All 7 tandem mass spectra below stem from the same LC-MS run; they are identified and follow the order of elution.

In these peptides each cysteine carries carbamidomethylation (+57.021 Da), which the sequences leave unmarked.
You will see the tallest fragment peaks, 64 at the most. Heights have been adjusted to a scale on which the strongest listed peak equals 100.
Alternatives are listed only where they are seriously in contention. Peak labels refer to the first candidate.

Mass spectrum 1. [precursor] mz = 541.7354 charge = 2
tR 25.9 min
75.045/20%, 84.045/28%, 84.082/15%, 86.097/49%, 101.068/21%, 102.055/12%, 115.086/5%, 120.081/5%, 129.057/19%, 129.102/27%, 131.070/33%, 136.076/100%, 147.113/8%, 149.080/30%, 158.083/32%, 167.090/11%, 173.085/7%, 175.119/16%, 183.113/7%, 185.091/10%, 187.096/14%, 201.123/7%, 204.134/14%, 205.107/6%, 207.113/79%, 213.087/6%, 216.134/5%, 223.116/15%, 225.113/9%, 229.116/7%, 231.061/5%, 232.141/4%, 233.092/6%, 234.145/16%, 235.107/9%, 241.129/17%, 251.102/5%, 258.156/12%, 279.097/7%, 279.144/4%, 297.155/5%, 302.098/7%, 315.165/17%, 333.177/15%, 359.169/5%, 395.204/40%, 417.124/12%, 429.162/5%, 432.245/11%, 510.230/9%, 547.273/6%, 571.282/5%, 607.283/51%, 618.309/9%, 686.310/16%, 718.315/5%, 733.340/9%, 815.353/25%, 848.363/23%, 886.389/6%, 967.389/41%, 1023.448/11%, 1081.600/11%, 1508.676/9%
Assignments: imm(E-H2O) at 84.045 | imm(K-NH3) at 84.082 | imm(E) at 102.055 | y1-H2O at 129.102 | imm(Y) at 136.076 | y1 at 147.113 | y2 at 204.134 | a2 at 207.113 | b2 at 235.107 | internal-DDA at 302.098 | y3-H2O at 315.165 | y3 at 333.177 | internal-DDAD at 417.124 | y4 at 432.245 | y5 at 547.273 | y6 at 618.309 | y7 at 733.340 | y8 at 848.363
Leading candidate: AYDDADVEGK - 99%
Bond coverage: 8 of 9
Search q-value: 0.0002
From protein: Large ribosomal subunit protein eL14 domain-containing protein (LOC112273672, A0A7I3ZE60)
Protein positions: 130-139
Residues whose order the peaks leave open: A1-Y2

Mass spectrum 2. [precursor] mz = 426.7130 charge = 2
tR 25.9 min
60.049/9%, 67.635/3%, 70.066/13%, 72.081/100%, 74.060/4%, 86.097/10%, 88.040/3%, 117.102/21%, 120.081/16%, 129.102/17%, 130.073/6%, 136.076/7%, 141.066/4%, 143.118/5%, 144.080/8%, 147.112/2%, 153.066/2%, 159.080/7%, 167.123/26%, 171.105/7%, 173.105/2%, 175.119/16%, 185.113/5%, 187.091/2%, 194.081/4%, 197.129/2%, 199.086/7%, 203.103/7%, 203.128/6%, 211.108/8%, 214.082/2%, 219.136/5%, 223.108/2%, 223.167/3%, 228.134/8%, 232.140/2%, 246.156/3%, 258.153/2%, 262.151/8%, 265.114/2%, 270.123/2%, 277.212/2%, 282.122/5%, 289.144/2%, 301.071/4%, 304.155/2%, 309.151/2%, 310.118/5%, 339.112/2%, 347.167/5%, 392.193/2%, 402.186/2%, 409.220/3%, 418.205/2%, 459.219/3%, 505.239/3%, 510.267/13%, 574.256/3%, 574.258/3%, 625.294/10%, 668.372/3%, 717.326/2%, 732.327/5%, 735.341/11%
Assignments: imm(V) at 72.081 | imm(T) at 74.060 | imm(D) at 88.040 | imm(F) at 120.081 | y1 at 175.119 | b2-NH3 at 211.108 | b2 at 228.134 | y2 at 262.151 | y3-NH3 at 392.193 | y3 at 409.220 | prec-NH3(2+) at 418.205 | y4 at 510.267 | b5-NH3 at 574.256 | y5 at 625.294 | y6-H2O at 735.341
Leading candidate: VQDTFSR - 98%
Bond coverage: 5 of 6
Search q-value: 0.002
Residues whose order the peaks leave open: V1-Q2

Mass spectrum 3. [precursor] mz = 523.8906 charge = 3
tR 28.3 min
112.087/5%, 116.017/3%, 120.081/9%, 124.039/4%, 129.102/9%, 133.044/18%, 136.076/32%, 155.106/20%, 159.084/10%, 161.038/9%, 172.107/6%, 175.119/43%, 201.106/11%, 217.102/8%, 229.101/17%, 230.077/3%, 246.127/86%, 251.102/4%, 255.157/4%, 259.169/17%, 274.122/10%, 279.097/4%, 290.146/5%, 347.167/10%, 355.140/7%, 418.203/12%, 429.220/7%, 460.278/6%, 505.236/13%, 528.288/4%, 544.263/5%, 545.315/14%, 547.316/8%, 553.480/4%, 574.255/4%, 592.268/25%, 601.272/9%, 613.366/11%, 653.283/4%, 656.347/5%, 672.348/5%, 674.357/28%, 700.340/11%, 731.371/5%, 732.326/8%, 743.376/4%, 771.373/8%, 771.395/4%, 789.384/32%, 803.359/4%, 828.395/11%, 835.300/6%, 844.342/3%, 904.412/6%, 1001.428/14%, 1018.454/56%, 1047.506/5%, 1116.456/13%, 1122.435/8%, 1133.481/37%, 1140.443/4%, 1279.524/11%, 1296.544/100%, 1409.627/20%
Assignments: imm(R-NH3) at 112.087 | a1 at 133.044 | imm(Y) at 136.076 | y1 at 175.119 | internal-DN at 230.077 | a2 at 246.127 | internal-YD-CO at 251.102 | b2 at 274.122 | internal-YD at 279.097 | y2 at 290.146 | y3-NH3 at 429.220 | y4-NH3 at 528.288 | y4 at 545.315 | y5-H2O at 656.347 | y5 at 674.357 | y6-H2O at 771.373 | y6 at 789.384 | y7 at 904.412 | y8-NH3 at 1001.428 | y8 at 1018.454 | y9-NH3 at 1116.456 | y9 at 1133.481 | y10-NH3 at 1279.524 | y10 at 1296.544 | y11 at 1409.627
Leading candidate: CLYDNDDEVRDR - 99%
Bond coverage: 10 of 11
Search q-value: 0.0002
Residues whose order the peaks leave open: V9-R10

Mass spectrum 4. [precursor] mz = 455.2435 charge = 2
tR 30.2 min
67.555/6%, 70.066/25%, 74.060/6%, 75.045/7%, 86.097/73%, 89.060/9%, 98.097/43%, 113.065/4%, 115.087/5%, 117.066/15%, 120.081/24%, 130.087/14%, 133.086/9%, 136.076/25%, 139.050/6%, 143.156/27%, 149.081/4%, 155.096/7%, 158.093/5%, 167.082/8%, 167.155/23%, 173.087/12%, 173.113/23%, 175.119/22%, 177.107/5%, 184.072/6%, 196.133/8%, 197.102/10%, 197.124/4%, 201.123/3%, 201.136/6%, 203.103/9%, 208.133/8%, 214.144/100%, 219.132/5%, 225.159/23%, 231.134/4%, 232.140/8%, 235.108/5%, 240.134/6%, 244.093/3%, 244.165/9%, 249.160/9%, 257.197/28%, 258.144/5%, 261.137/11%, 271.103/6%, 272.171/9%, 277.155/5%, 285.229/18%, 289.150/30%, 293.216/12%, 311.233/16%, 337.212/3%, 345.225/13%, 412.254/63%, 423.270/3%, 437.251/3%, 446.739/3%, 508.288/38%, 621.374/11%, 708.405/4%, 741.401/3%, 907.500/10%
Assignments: imm(L/I) at 86.097 | a2 at 117.066 | imm(Y) at 136.076 | y1-NH3 at 158.093 | y1 at 175.119 | b3-H2O at 184.072 | y2 at 232.140 | internal-GSI-H2O at 240.134 | internal-GSI at 258.144 | b4-H2O at 271.103 | y3 at 345.225 | y4 at 508.288 | y5 at 621.374 | y6 at 708.405
Leading candidate: GSGSIYLGR - 99%
Bond coverage: 6 of 8
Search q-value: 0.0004
Residues whose order the peaks leave open: G1-G3

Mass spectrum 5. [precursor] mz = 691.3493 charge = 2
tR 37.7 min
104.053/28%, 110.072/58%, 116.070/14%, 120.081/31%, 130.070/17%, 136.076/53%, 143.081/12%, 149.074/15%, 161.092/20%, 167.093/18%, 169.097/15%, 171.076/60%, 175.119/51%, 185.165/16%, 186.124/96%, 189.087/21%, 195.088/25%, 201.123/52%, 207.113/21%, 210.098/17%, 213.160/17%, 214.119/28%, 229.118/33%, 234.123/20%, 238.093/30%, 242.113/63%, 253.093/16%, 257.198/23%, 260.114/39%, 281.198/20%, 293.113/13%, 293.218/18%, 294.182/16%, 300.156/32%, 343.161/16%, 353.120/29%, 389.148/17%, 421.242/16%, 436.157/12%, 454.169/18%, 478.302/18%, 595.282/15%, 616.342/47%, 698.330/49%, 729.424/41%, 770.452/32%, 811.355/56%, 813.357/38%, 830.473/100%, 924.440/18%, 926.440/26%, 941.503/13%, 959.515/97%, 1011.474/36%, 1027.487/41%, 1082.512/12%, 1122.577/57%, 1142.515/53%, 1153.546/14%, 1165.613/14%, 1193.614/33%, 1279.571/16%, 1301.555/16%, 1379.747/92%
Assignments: imm(Y) at 136.076 | a2 at 161.092 | b2-H2O at 171.076 | y1 at 175.119 | b2 at 189.087 | b3-H2O at 242.113 | internal-NEV at 343.161 | y5 at 616.342 | y6 at 729.424 | y7 at 830.473 | y8-H2O at 941.503 | y8 at 959.515 | y9 at 1122.577 | y10 at 1193.614
Leading candidate: TSAYETLNEVVR - 99%
Bond coverage: 7 of 11
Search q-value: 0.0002
From protein: Importin N-terminal domain-containing protein (LOC112284502, A9TD66)
Protein positions: 528-539
Residues whose order the peaks leave open: T1-S2, N8-V11

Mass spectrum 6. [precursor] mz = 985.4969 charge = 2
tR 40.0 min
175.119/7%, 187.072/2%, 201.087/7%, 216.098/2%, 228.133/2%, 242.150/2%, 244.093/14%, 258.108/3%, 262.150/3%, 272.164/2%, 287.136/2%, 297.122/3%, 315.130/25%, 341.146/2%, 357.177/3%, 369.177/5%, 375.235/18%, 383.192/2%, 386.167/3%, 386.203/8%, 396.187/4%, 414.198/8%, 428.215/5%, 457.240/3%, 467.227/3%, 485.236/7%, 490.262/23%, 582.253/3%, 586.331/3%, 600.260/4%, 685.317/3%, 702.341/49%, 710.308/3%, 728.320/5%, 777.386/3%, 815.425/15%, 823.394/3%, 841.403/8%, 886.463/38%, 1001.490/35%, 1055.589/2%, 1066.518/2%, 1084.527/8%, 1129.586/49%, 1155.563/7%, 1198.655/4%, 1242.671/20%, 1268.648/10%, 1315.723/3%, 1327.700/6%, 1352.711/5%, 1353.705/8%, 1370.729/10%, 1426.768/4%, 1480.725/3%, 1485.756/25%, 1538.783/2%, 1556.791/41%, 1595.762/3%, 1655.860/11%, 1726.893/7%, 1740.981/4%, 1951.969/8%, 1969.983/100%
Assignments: y1 at 175.119 | internal-GE at 187.072 | internal-EA at 201.087 | a3 at 216.098 | internal-QI at 242.150 | b3 at 244.093 | internal-GEA at 258.108 | y2 at 262.150 | a4 at 287.136 | b4-H2O at 297.122 | b4 at 315.130 | internal-DQI at 357.177 | y3 at 375.235 | a5 at 386.203 | b5-H2O at 396.187 | b5 at 414.198 | internal-ADQI at 428.215 | a6 at 457.240 | b6-H2O at 467.227 | b6 at 485.236 | y4 at 490.262 | b7-H2O at 582.253 | b7 at 600.260 | y6-NH3 at 685.317 | y6 at 702.341 | b8-H2O at 710.308 | b8 at 728.320 | y7 at 815.425 | b9-H2O at 823.394 | b9 at 841.403 | y8 at 886.463 | y9 at 1001.490 | b11-H2O at 1066.518 | b11 at 1084.527 | y10 at 1129.586 | b12 at 1155.563 | y11 at 1242.671 | b13 at 1268.648 | y12-H2O at 1352.711 | y12-NH3 at 1353.705 | y12 at 1370.729 | b15 at 1480.725 | y13 at 1485.756 | y14-H2O at 1538.783 | y14 at 1556.791 | b16 at 1595.762 | y15 at 1655.860 | y16 at 1726.893 | prec at 1969.983
Leading candidate: GGEAVADQIKDALPDDLSR - 99%
Bond coverage: 15 of 18
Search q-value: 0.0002
From protein: NAD(P)-binding domain-containing protein (LOC112292593, A0A7I4F661)
Protein positions: 307-325
Residues whose order the peaks leave open: G1-E3, P14-D15

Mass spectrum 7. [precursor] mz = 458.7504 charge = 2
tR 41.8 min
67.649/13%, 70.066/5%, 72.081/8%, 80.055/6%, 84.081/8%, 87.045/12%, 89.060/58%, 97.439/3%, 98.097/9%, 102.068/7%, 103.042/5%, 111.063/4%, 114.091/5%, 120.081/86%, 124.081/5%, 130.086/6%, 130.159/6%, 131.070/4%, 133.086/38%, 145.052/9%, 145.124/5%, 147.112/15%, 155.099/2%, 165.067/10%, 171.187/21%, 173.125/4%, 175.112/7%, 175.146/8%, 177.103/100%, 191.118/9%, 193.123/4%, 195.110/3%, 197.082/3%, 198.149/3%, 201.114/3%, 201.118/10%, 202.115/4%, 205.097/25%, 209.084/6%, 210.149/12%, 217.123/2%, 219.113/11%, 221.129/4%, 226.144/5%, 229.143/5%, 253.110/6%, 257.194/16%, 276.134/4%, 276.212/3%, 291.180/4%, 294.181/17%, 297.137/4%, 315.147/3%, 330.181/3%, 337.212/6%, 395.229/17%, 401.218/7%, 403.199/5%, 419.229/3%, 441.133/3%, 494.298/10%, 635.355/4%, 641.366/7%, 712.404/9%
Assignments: imm(V) at 72.081 | imm(K-NH3) at 84.081 | imm(F) at 120.081 | y1-NH3 at 130.086 | y1 at 147.112 | a2 at 177.103 | internal-FA-CO at 191.118 | b2 at 205.097 | internal-FA at 219.113 | b3 at 276.134 | y2 at 294.181 | y3 at 395.229 | internal-AFVT at 419.229 | y4 at 494.298 | y5 at 641.366 | y6 at 712.404
Leading candidate: GFAFVTFK - 99%
Bond coverage: 6 of 7
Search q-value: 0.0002
Residues whose order the peaks leave open: G1-F2

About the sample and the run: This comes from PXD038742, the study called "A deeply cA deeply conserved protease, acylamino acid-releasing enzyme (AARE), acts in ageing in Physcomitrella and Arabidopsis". For digestion, trypsin was used. Source instrument: Q Exactive.